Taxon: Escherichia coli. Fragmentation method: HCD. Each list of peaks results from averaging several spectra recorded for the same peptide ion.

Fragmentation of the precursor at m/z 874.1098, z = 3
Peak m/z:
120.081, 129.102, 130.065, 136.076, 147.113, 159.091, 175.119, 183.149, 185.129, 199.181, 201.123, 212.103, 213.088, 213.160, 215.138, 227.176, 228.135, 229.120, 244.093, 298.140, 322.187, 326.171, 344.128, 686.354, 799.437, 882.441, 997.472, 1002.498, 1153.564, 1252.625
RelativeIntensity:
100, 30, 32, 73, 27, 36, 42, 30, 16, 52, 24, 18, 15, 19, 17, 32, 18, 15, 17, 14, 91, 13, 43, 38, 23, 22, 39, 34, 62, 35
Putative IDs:
#1 IIAC[+57.0215]DLLPM[+15.9949]DPIVGVDFLQGDFR: 90%
Modifications: carbamidomethylation on C4 and oxidation on M9
Molecular formula: C118H186N28O35S2
Monoisotopic mass: 2619.3077 Da
Bonds covered: 9 of 22
Source protein: Ribosomal RNA large subunit methyltransferase E (rlmE, P0C0R7)
Residues: 79-101
Species: Escherichia coli
Order taken from the database: A3-L6, P8-I12, G14-V15, F17-D21
Annotation: 175.119 (y1); 322.187 (y2); 882.441 (y7); 997.472 (y8); 1153.564 (y10); 1252.625 (y11); 227.176 (b2); 686.354 (b6); 799.437 (b7); 199.181 (a2); 185.129 (int. IA); 201.123 (int. DL-CO); 213.088 (int. DP); 213.160 (int. IV); 229.120 (int. DL); 326.171 (int. DPI); 120.081 (imm. F)